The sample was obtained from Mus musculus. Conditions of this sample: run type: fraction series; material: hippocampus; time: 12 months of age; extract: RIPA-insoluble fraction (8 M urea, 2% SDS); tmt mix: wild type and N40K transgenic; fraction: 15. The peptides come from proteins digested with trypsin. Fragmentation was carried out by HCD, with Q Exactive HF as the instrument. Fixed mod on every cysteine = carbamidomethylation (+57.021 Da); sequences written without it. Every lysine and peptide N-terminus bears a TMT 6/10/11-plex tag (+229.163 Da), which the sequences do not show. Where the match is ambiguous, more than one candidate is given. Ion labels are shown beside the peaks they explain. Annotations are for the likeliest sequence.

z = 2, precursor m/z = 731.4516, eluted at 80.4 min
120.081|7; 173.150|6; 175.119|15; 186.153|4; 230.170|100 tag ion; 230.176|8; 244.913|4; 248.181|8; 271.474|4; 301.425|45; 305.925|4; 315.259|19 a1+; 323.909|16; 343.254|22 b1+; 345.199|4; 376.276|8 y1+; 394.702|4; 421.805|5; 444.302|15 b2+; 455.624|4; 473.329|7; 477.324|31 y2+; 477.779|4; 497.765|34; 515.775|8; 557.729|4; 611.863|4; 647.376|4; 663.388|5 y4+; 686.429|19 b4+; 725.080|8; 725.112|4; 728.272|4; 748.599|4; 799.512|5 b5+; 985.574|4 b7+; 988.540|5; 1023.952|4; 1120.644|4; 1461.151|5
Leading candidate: LTLELADTK - 0.99
Modifications: only the fixed ones
Mass error: +2.1 ppm
Intensity explained: 49%
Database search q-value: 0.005
Source protein: Progesterone immunomodulatory binding factor 1 (Pibf1, E9Q6K3)
Protein positions: 243-251
Organism: Mus musculus
Neutral mass: 1460.889 Da
Residues whose order the peaks leave open: L3-E4, A6-D7